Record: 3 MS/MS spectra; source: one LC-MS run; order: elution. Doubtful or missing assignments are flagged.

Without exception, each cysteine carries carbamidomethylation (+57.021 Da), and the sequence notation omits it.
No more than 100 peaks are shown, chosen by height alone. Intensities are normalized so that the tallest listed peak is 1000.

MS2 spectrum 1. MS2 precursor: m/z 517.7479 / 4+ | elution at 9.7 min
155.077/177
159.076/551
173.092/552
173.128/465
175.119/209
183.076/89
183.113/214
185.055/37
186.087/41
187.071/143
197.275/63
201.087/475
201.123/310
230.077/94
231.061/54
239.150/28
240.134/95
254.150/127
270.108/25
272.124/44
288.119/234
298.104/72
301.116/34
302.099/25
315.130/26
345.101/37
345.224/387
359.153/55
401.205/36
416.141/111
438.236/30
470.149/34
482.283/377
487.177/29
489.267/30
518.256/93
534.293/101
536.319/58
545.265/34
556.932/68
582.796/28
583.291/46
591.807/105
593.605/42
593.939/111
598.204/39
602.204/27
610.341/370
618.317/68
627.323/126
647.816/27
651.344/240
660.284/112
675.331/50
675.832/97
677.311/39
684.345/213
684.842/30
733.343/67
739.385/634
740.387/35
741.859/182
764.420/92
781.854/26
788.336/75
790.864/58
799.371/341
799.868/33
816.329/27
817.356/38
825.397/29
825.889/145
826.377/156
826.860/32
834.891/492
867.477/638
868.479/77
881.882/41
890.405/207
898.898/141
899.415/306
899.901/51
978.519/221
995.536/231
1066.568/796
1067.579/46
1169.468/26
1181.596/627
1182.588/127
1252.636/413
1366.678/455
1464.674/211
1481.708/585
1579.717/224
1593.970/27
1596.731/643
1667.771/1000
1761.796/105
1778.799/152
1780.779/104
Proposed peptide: ISAEADNN(deam)ADAQKEQHGIR
Confidence: strong, 85%
Other candidates: ISAEADN(deam)NADAQKEQHGIR, very weak, 10%
Too few site-determining ions to place the modification firmly.
Theoretical neutral mass: 2066.9617 Da
Precursor mass error: +0.4 ppm
Backbone bonds with an ion: 15 of 18
Fragment matches, assuming the first: {"175.119": "y1", "345.224": "y3", "482.283": "y4", "610.341": "y5", "739.385": "y6", "867.477": "y7", "995.536": "y8", "1066.568": "y9", "1181.596": "y10", "1252.636": "y11", "1481.708": "y13", "1596.731": "y14", "1667.771": "y15", "201.123": "b2", "401.205": "b4", "816.329": "b8", "1780.779": "b17", "978.519": "y8-NH3", "489.267": "y8-H2O++", "582.796": "y10-NH3++", "675.331": "y12-H2O++", "1464.674": "y13-NH3", "1579.717": "y14-NH3", "1778.799": "y16-H2O", "890.405": "y16-NH3++", "183.113": "b2-H2O", "254.150": "b3-H2O", "881.882": "b17-H2O++", "173.128": "a2", "788.336": "a8", "159.076": "internal SA", "173.092": "internal AE-CO", "183.076": "internal AE-H2O", "187.071": "internal AD", "201.087": "internal AE", "230.077": "internal DN", "270.108": "internal SAE-H2O", "272.124": "internal AEA", "288.119": "internal SAE", "301.116": "internal ADN", "302.099": "internal N(deam)AD", "315.130": "internal DAQ", "345.101": "internal DNN(deam)", "359.153": "internal SAEA", "416.141": "internal ADNN(deam)", "740.387": "y6 M+1", "868.479": "y7 M+1", "1067.579": "y9 M+1"}

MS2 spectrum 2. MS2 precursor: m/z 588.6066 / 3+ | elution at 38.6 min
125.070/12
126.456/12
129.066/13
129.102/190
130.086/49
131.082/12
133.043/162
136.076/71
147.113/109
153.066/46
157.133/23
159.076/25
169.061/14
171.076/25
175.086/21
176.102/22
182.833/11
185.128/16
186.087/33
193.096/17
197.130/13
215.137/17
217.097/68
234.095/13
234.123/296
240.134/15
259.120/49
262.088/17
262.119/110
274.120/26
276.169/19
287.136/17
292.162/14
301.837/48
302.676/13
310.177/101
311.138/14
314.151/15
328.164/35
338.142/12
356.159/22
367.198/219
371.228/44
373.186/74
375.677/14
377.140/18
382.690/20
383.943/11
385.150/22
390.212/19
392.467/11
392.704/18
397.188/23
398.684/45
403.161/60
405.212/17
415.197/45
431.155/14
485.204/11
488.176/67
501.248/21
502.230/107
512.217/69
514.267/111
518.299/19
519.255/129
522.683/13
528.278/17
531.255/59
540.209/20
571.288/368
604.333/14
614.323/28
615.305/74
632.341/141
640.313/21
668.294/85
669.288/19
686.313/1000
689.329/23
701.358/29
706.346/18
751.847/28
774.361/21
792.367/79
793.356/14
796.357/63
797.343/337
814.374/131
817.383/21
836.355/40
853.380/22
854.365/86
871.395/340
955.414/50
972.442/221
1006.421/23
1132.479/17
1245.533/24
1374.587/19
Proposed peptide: NFKELCTGQN(deam)GFGYK
Confidence: very strong, 99%
Other candidates: none found
Theoretical neutral mass: 1762.7985 Da
Precursor mass error: -0.3 ppm
Backbone bonds with an ion: 13 of 14
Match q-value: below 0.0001
Fragment matches: {"147.113": "y1", "310.177": "y2", "367.198": "y3", "514.267": "y4", "571.288": "y5", "686.313": "y6", "814.374": "y7", "871.395": "y8", "972.442": "y9", "1132.479": "y10", "1374.587": "y12", "751.847": "y13++", "262.119": "b2", "390.212": "b3", "519.255": "b4", "632.341": "b5", "792.367": "b6", "129.102": "y1-H2O", "130.086": "y1-NH3", "669.288": "y6-NH3", "797.343": "y7-NH3", "854.365": "y8-NH3", "955.414": "y9-NH3", "373.186": "b3-NH3", "501.248": "b4-H2O", "502.230": "b4-NH3", "614.323": "b5-H2O", "774.361": "b6-H2O", "234.123": "a2", "131.082": "internal TG-CO", "159.076": "internal TG", "186.087": "internal GQ", "274.120": "internal LC", "276.169": "internal FK", "287.136": "internal TGQ", "371.228": "internal KEL", "403.161": "internal ELC", "405.212": "internal FKE", "518.299": "internal FKEL", "133.043": "immonium C(cam)", "136.076": "immonium Y"}

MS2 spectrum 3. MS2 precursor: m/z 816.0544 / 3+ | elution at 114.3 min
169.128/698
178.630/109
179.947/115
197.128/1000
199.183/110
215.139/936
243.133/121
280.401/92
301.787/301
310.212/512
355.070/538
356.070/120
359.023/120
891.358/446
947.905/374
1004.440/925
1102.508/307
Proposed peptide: unknown

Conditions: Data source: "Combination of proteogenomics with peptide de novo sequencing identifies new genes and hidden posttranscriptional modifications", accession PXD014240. Sampled organism(s): Sordaria macrospora. Recorded for this sample: strain: R19027 (wild type); genotype: wild type; genome: PRJNA391581; material: mycelium; time: 7 days; medium: BMM liquid medium; method: trypsin digestion, pH 8. Enzyme: trypsin.